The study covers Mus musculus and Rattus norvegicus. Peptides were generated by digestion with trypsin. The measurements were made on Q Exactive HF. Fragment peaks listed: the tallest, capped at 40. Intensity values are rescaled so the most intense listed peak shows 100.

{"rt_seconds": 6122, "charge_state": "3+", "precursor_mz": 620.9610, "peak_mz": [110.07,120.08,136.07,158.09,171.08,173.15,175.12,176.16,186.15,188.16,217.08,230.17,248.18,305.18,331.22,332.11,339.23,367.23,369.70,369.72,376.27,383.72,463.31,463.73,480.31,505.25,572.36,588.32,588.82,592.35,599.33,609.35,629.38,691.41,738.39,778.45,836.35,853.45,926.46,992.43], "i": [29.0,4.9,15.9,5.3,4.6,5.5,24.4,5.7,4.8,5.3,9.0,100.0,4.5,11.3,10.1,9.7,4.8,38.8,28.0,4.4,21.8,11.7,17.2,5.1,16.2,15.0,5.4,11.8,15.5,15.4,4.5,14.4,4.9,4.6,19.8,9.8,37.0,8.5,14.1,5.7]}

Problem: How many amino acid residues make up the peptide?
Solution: 14 amino acid residues.

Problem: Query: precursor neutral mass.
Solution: Take the m/z, subtract 1.00728, multiply what remains by 3, and you get 1859.861 Da.

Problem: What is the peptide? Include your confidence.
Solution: {"(+229.16)-HLEEMGVSEDMQAR": "99%"}

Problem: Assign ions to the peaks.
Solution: H immonium (110.07), y1-NH3 (158.09), y1 (175.12), internal-SE (217.08), whole tag (230.17), b3++ (305.18), internal-SED (332.11), a1 (339.23), b1 (367.23), b4++ (369.70), b6++ (463.73), b2 (480.31), y4 (505.25), b3 (609.35), b4 (738.39), y7 (836.35), b6 (926.46)

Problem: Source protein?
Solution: Prostacyclin synthase (Ptgis, Q62969, Rattus norvegicus), residues 263 to 276 (shared; other genes: 1).